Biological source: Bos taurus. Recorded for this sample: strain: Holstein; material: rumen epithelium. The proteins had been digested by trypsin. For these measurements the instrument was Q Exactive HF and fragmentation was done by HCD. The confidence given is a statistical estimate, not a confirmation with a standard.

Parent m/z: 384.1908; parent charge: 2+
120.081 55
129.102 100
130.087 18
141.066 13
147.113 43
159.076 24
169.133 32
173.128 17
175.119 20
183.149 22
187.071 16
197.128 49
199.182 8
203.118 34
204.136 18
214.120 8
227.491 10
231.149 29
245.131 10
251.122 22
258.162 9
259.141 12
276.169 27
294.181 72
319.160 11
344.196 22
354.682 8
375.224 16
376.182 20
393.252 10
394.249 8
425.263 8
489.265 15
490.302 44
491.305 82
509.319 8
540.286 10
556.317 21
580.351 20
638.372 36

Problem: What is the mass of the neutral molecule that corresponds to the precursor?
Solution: Mass (neutral) 766.367 Da, computed as (m/z − 1.00728) × 2.

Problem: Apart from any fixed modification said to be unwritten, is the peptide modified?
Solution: Yes, it has deamidation on N5.

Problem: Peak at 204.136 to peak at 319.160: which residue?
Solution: The gap comes to 115.024. The residue that fits is asparagine (N) with deamidation, residue mass 115.027.

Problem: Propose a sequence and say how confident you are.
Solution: FMIGN(+0.98)GK 0.99

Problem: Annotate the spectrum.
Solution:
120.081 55 imm F
129.102 100 y1-H2O
130.087 18 y1-NH3
141.066 13 none
147.113 43 y1
159.076 24 none
169.133 32 none
173.128 17 none
175.119 20 none
183.149 22 none
187.071 16 none
197.128 49 none
199.182 8 none
203.118 34 none
204.136 18 y2
214.120 8 none
227.491 10 none
231.149 29 none
245.131 10 none
251.122 22 a2
258.162 9 none
259.141 12 none
276.169 27 none
294.181 72 none
319.160 11 y3
344.196 22 none
354.682 8 none
375.224 16 none
376.182 20 y4
393.252 10 none
394.249 8 none
425.263 8 none
489.265 15 y5
490.302 44 none
491.305 82 none
509.319 8 none
540.286 10 none
556.317 21 none
580.351 20 none
638.372 36 none

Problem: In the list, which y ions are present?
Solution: y1, y2, y3, y4 and y5.

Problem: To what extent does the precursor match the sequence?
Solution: That is an error of -1.7 ppm, since the calculated m/z is 384.1915.

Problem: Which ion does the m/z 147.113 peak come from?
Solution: The peak at m/z 147.113 belongs to y1, i.e. the last residue (K), charge 1+.